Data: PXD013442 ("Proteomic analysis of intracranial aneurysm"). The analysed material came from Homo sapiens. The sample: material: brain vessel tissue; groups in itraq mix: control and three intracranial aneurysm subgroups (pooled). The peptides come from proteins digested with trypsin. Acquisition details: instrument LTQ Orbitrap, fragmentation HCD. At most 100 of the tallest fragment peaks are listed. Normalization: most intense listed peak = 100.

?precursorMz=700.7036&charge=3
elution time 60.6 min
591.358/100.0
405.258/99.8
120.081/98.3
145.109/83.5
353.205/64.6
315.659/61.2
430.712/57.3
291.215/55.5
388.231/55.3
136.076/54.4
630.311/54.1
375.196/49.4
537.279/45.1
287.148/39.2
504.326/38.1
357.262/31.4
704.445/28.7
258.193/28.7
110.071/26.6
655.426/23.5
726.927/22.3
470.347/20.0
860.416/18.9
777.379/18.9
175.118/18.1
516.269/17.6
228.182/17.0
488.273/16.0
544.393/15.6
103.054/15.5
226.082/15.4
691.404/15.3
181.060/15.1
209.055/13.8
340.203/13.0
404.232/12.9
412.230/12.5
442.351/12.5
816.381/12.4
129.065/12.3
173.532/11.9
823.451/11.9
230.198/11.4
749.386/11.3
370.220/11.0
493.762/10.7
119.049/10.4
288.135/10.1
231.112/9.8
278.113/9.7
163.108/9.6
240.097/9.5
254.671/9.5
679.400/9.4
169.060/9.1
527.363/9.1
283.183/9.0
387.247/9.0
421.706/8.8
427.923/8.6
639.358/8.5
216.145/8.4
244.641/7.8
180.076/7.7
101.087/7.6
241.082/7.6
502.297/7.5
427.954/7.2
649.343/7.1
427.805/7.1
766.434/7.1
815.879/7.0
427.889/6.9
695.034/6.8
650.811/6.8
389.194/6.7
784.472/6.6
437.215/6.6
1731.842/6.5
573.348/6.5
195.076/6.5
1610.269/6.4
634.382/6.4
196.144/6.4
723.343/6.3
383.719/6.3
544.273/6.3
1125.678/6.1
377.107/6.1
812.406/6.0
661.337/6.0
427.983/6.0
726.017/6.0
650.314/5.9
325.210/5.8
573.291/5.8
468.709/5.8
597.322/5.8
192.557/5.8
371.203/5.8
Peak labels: immonium F (120.081), immonium Y (136.076), tag ion (145.109), y1 (175.118), a1 (230.198), b1 (258.193), internal-YGG (278.113), b2 (357.262), y5(2+) (383.719), internal-GGK(itraq4) (387.247), y6(2+) (412.230), y3 (437.215), a3 (442.351), b3 (470.347), y7(2+) (493.762), b4 (527.363), y8(2+) (537.279), y10-NH3(2+) (650.314), y10-NH3(2+) iso1 (650.811), b5 (655.426), y4-H2O (691.404), p-NH3(3+) (695.034), y11(2+) (723.343), y5 (766.434), b6 (784.472), y13(2+) (815.879), y13(2+) iso1 (816.381), y6 (823.451)
Best candidate: (itraq4)-IVLGQEQDSYGGK(itraq4)FDR (confidence 99%)
Mods: an iTRAQ 4-plex tag on the N-terminus and an iTRAQ 4-plex tag on K13 | Chemical formula: C87[13C]6H146N24[15N]2O29 | Monoisotopic mass: 2099.0891 Da | Matched intensity: 31% | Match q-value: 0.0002 | Protein: Serum amyloid P-component (APCS, P02743) | Species: Homo sapiens | Measured neutral mass: 2099.089 Da